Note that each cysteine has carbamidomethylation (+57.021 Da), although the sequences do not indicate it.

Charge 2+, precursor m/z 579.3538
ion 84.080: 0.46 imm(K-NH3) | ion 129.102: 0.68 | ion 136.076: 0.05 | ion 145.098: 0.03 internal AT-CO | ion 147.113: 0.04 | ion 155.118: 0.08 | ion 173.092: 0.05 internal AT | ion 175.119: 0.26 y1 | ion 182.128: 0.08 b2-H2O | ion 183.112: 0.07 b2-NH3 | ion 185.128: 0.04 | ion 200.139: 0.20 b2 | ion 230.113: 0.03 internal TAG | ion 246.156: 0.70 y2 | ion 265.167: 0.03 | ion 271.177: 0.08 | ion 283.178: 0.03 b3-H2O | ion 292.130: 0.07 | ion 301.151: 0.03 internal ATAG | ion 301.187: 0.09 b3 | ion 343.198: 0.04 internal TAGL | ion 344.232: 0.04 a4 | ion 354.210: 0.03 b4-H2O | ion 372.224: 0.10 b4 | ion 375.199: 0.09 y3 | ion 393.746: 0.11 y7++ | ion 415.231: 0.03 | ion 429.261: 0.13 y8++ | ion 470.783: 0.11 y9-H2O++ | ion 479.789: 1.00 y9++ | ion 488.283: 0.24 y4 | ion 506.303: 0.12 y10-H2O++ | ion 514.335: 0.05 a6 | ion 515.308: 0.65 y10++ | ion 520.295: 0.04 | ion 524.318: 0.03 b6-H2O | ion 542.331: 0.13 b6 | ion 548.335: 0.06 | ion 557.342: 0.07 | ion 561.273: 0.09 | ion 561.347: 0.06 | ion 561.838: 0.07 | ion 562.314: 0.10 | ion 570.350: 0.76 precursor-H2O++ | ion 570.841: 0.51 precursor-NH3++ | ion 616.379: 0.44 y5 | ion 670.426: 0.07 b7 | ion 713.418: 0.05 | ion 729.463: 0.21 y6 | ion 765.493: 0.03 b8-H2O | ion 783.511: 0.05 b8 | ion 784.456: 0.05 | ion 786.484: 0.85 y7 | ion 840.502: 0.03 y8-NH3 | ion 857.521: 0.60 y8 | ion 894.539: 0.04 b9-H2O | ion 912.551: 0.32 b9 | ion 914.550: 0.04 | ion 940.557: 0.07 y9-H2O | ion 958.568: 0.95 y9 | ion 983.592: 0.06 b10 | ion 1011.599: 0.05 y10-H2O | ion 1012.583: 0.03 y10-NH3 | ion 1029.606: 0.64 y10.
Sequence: KATAGLKLEAR
Reliability: 0.99
Modified residues: none
Monoisotopic mass: 1156.6928 Da
Share of listed intensity explained: 86%
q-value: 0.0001
Protein: Photosystem I reaction center subunit psaK, chloroplastic (KIW84_061056, A0A9D5A3M0)
Protein positions: 79-89
Protein's organism: Pisum sativum
Observed mass: 1156.693 Da

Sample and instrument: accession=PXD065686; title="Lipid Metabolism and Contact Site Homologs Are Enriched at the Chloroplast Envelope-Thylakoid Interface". Species sampled: Lathyrus oleraceus. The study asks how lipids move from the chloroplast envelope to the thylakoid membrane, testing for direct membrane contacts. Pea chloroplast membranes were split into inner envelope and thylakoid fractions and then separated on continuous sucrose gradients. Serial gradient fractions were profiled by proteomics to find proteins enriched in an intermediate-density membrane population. Sample conditions: material: chloroplast membrane fraction; extract: sucrose gradient membrane fraction, in-gel tryptic digest. The proteins were cleaved with trypsin. The peptides were measured on Orbitrap Eclipse.